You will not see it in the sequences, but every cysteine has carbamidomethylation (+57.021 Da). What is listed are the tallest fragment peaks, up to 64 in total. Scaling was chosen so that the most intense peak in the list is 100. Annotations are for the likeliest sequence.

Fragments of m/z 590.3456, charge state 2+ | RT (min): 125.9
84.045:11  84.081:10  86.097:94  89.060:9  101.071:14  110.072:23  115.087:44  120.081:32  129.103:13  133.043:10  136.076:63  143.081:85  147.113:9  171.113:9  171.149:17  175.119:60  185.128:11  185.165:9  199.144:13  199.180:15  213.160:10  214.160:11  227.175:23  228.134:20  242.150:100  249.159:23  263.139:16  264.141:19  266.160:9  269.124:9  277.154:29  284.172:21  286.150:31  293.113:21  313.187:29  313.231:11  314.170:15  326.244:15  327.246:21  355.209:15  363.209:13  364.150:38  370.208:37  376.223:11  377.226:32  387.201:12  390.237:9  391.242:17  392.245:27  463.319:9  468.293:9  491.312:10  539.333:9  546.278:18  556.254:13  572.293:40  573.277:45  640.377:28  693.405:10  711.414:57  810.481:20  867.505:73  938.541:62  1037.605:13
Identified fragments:
y1 +K: 147.113
y2 +H: 284.172
y3 +A: 355.209
y4 +L: 468.293
y5 +A: 539.333
y6 +T: 640.377
y7 +A: 711.414
y8 +V: 810.481
y9 +G: 867.505
y10 +A: 938.541
y11 +V: 1037.605
b1 +(+43.01)-V: 143.081
b2 +V: 242.150
b3 +A: 313.187
b4 +G: 370.208
y1-H2O: 129.103
y2-H2O: 266.160
y7-H2O: 693.405
a1: 115.087
VA internal: 171.113
AL internal: 185.128
VAG internal: 228.134
imm(K-NH3): 84.081
imm(L/I): 86.097
imm(H): 110.072
Peptide matches:
#1 (+43.01)-VVAGVATALAHK (0.90)
Monoisotopic mass: 1178.6772 Da
Mass error: -0.4 ppm
Bond coverage: 11 of 11
Residues whose order the peaks leave open: none

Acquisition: Proteolysis: trypsin. The instrument in this experiment was Q Exactive Plus.